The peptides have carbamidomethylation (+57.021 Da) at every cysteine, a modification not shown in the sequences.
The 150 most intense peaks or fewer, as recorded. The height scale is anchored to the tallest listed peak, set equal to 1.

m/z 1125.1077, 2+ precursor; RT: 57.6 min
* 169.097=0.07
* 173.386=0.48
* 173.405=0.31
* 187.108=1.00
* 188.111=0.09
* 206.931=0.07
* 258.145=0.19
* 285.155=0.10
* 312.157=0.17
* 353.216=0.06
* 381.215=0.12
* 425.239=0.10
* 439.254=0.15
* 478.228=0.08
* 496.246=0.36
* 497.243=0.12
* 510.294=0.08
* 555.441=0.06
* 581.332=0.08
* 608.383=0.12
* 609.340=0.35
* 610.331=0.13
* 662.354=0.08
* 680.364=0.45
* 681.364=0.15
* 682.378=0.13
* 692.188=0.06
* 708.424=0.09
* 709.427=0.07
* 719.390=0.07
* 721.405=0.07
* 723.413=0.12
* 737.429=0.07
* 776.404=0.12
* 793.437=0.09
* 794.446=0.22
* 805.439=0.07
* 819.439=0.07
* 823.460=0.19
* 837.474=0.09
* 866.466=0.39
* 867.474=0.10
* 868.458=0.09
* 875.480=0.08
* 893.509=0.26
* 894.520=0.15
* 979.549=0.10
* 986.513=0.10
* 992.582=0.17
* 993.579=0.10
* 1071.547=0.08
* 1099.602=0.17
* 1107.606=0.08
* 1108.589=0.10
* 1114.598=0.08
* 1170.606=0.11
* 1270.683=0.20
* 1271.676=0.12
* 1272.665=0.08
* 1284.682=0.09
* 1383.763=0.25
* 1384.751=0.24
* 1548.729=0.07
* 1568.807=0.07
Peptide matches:
* GVQPLLDAVVDYLPSPVDIAPA	0.99
Mods: none; Calculated monoisotopic mass: 2248.1991 Da; Intensity explained: 47%; Cleavages seen: 12 of 21; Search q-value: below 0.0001; Source protein: Elongation factor G (fusA2, A0A0D8FXL9); Species: Ferrimicrobium acidiphilum; Observed mass: 2248.201 Da; Peptide ends: one end was not made by the enzyme
Fragment assignments: 187.11 y2, 866.47 y9, 893.51 b9, 1383.76 b13, 794.45 b8, 1270.68 b12, 258.15 y3, 992.58 b10, 312.16 int. PVD, 894.52 b9 13C, 439.25 int. PLLD, 682.38 y7, 723.41 b7, 1271.68 b12 13C, 608.38 b6, 381.22 int. PSPV, 867.47 y9 13C, 425.24 int. PVDI, 993.58 b10 13C, 285.16 b3, 979.55 y10, 188.11 y2 13C, 1107.61 b11, 510.29 int. PLLDA, 169.10 y2-H2O

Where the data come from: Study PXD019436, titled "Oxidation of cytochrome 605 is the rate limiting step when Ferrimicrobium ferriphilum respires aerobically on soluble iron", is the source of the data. This sample is of Ferrimicrobium acidiphilum DSM 19497 origin. Conditions of this sample: run type: fraction series; strain: DSM 19497; material: cells; fraction: basic reverse phase fraction 03. Protein cleavage by trypsin. Fragment spectra were generated by HCD and measured on Orbitrap Fusion.